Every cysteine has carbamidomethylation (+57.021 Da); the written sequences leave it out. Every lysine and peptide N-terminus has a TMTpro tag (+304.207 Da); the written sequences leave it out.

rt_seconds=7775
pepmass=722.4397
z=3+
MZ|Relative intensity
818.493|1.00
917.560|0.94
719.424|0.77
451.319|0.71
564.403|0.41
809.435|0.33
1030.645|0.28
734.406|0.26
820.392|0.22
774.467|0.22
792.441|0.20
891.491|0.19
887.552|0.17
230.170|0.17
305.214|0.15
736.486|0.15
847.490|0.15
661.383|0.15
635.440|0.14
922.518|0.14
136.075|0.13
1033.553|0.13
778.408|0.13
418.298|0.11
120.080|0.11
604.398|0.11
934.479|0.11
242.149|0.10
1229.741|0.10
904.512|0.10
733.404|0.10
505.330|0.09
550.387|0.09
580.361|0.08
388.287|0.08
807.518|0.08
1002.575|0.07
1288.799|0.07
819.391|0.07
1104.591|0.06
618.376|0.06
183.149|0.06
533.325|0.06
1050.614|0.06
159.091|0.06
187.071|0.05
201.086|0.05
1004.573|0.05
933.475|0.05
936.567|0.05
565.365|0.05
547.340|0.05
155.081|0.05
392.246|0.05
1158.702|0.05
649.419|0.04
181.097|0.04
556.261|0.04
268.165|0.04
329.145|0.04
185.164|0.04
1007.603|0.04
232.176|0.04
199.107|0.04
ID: SLVDVVLQAEATALK 0.99
PTMs: only the fixed ones; Error: +0.4 ppm; Protein: DIS3-like exonuclease 2 (Dis3l2, Q8CI75); Residues: 836-850; Protein's organism: Mus musculus; Neutral mass: 2164.297 Da; Stretches of unproven order: none
Peak labels:
818.493	b5
917.560	b6
719.424	b4
451.319	y1
564.403	y2
1030.645	b7
305.214	tag ion
736.486	y4
635.440	y3
604.398	b3
242.149	LQ internal
1229.741	b9
505.330	b2
807.518	y5
201.086	AE internal
936.567	y6
392.246	b1
1158.702	b8
329.145	QAE internal
1007.603	y7

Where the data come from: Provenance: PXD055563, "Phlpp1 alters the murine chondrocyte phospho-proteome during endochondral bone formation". Source species: Mus musculus. Conditions of this sample: material: chondrocytes; extract: total protein (unenriched); fraction: 02. The sample was digested using trypsin. Data were collected on Orbitrap Fusion Lumos.